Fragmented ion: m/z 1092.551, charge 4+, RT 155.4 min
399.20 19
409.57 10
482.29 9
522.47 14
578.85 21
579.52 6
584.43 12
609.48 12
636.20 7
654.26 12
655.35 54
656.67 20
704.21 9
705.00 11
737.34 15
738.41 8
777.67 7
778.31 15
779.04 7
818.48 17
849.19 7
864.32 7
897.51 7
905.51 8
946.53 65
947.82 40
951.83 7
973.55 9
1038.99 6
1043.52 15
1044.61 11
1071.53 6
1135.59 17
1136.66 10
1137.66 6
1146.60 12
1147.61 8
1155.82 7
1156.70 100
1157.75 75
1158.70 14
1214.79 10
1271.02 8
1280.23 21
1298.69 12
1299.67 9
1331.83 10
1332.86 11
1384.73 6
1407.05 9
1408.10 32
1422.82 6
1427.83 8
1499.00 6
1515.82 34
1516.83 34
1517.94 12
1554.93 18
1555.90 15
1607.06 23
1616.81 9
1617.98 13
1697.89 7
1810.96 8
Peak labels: 897.51: y8; 1331.83: y12; 1515.82: y14; 1616.81: y15; 584.43: b4; 818.48: b6; 946.53: b7; 522.47: b8 2+; 1156.70: b9; 578.85: b9 2+; 1554.93: b13; 905.51: b16 2+; 655.35: y6 or b5; 1043.52: b8 or y9-NH3; 1157.75: b9 iso1; 1516.83: y14 iso1; 1555.90: b13 iso1
Call: [TMT6plex]-SAPVAYQPIPTAEPSAPPMGVPAEYTPSPSSYNQPQVQAL [strong]
Modified residues: a TMT 6/10/11-plex tag on the N-terminus; Theoretical neutral mass: 4366.1670 Da; Share of listed intensity explained: 49%; Bond coverage: 11 of 39; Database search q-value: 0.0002; Source protein: Solute carrier family 35 member F6 (PAPYR_10365, A0ABQ8U679); Species: Paratrimastix pyriformis; Neutral mass: 4366.175 Da

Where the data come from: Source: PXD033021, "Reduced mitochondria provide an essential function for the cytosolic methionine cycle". The sample was sourced from Paratrimastix pyriformis. Recorded for this sample: material: cells; tmt channels: differential centrifugation subcellular fractions (LOPIT). The sample was digested using trypsin. Fragmentation was carried out by CID, with Orbitrap Fusion as the instrument. Fragment masses are of low resolution, good to about 0.5 m/z.